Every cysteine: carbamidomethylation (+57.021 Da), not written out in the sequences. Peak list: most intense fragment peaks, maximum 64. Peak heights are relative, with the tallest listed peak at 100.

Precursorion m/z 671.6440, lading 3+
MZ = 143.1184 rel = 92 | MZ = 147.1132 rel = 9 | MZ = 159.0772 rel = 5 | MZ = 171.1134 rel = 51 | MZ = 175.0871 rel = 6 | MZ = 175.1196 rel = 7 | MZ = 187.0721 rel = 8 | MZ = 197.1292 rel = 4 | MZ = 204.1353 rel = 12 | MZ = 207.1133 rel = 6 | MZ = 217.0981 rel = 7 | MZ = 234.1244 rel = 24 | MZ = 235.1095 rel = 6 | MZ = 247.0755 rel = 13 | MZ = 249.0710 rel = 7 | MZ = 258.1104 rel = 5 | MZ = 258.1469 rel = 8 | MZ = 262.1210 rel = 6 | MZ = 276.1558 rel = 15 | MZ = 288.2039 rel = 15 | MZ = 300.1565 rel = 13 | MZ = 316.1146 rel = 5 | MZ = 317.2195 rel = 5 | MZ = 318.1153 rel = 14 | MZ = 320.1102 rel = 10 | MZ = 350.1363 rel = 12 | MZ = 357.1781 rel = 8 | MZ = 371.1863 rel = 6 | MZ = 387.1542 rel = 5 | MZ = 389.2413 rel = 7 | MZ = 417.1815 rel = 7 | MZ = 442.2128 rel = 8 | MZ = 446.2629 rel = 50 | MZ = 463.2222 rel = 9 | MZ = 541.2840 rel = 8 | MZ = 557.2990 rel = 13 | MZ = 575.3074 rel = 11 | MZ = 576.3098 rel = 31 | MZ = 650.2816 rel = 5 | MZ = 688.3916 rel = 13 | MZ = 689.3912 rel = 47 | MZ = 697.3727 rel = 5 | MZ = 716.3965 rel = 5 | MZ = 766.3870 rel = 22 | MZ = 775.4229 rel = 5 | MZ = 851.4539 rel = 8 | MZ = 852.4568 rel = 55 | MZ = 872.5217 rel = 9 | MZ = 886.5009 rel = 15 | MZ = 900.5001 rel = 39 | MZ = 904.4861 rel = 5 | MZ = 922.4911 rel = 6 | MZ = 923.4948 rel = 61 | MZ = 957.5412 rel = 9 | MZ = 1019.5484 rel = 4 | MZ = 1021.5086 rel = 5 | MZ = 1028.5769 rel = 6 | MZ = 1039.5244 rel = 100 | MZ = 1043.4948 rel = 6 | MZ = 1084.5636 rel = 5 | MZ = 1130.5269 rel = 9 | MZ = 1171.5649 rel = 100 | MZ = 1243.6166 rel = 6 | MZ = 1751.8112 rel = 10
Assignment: NFSDDFSYHPLGGCVLGK
Confidence: probable, 90%
PTMs: only the fixed ones; Molecular formula: C90H129N23O28S; Calculated monoisotopic mass: 2011.9098 Da; Precursor error: +0.2 ppm; Explained intensity: 10%; Bond coverage: 5 of 17; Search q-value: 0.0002; Observed mass: 2011.910 Da
Peak labels:
900.5001: y9
234.1244: a2
204.1353: y2
1751.8112: y16
147.1132: y1
262.1210: b2
317.2195: y3

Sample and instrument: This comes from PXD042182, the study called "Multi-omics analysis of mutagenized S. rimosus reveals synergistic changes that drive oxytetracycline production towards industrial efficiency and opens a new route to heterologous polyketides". The specimen is from Streptomyces rimosus subsp. rimosus. Conditions of this sample: material: cells. Digestion enzyme: trypsin. Which instrument? Q Exactive HF. These are deconvoluted peaks, so an ion of higher charge, the precursor included, can appear at its 1+ m/z.